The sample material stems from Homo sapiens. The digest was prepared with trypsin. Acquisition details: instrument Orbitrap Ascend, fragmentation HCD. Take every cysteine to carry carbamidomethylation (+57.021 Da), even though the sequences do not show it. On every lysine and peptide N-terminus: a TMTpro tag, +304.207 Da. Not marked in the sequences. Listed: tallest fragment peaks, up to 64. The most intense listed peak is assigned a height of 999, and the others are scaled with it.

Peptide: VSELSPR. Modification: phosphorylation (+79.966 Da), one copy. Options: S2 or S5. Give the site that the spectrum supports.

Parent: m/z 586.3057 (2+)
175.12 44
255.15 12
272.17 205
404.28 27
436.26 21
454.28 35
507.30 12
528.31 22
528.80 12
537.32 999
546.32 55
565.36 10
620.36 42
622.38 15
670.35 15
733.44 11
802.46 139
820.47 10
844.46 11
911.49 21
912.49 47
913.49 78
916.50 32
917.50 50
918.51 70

The evidence from b3+ at 620.36 and b4+ at 733.44 fits S5 and not S2. Localized to S5: VSELS[+79.9663]PR.

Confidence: 99%
Annotation:
precursor-H3PO4++	537.32
y2+	272.17
b5-H3PO4+	802.46
y1+	175.12
b3+	620.36
y4-H3PO4+	454.28
b1+	404.28
y6-H3PO4+	670.35
y2-NH3+	255.15
b4+	733.44